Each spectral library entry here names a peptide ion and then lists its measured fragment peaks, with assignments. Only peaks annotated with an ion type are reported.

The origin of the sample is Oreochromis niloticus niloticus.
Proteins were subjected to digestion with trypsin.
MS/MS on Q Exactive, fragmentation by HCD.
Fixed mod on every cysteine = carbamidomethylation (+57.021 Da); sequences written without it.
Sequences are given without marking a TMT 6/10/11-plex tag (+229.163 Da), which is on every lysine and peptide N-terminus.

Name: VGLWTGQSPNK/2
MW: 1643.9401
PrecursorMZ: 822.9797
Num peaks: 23
101.071 3 Imm-Q
159.091 8 Imm-W
230.170 100 cleaved tag
301.243 16 a1
329.238 21 b1
376.275 20 y1
386.260 19 b2
471.349 11 a3
499.344 21 b3
587.371 32 y3
674.402 16 y4
685.425 8 b4
786.475 5 b5
814.465 7 precursor-NH3++
843.494 5 b6
859.483 11 y6
960.535 10 y7
971.550 9 b7
1058.579 4 b8
1059.574 5 b8 iso1
1146.611 6 y8
1316.714 4 y10
1317.715 6 y10 iso1
Conf.: 0.99

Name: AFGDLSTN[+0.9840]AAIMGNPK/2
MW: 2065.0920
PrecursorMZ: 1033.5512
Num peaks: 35
104.053 2 Imm-M
120.081 7 Imm-F
230.170 89 cleaved tag
273.212 17 a1
301.207 32 b1
320.124 3 int FGD
376.275 17 y1
420.280 5 a2
448.276 10 b2
473.328 100 y2
505.297 8 b3
570.347 3 y3-NH3
587.370 9 y3
620.324 53 b4
644.393 19 y4
733.409 10 b5
775.433 19 y5
820.441 8 b6
888.516 5 y6
921.487 3 b7
959.552 5 y7
1024.542 4 precursor-H2O++
1025.041 11 precursor-NH3++
1030.591 8 y8
1036.513 22 b8
1107.552 14 b9
1145.618 3 y9
1178.587 19 b10
1291.675 11 b11
1333.689 3 y11
1422.707 5 b12
1446.787 5 y12
1565.778 2 a14
1593.777 6 b14
1594.776 8 b14 iso1
Conf.: 0.99

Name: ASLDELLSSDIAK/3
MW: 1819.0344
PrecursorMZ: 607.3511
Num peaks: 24
102.055 19 Imm-E
173.128 6 int SL-CO
201.123 14 int SL
230.170 61 cleaved tag
245.077 6 int DE
272.088 10 int SSD-H2O
290.098 9 int SSD
301.207 8 b1
376.275 71 y1
388.240 5 b2
447.313 100 y2
473.329 8 a3
501.324 10 b3
560.397 23 y3
616.350 36 b4
675.423 15 y4
717.397 8 a5
745.393 90 b5
762.456 12 y5
830.484 7 a6
831.484 7 y6-H2O
849.487 18 y6
858.477 52 b6
1260.646 5 b10
Conf.: 0.99

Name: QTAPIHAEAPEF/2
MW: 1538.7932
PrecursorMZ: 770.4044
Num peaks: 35
110.072 100 Imm-H
120.081 4 Imm-F
141.103 4 int AP-CO
169.098 5 int AP
181.109 2 int HA-CO
199.108 17 int PE-CO
209.104 10 int HA
227.103 27 int PE
230.171 20 cleaved tag
277.119 10 y2-H2O
295.129 3 y2
298.140 3 int EAP
320.136 4 int HAE-H2O
330.234 2 a1
338.147 5 int HAE
358.229 6 b1
374.172 3 y3-H2O
392.182 16 y3
409.184 4 int HAEA
439.259 39 b6++
459.278 8 b2
463.220 3 y4
474.778 20 b7++
512.304 2 b3-H2O
530.315 26 b3
539.299 21 b8++
574.818 8 b9++
627.368 8 b4
712.457 11 a5
740.452 50 b5
849.516 4 a6
877.512 7 b6
948.549 4 b7
1077.593 6 b8
1148.624 2 b9
Conf.: 0.99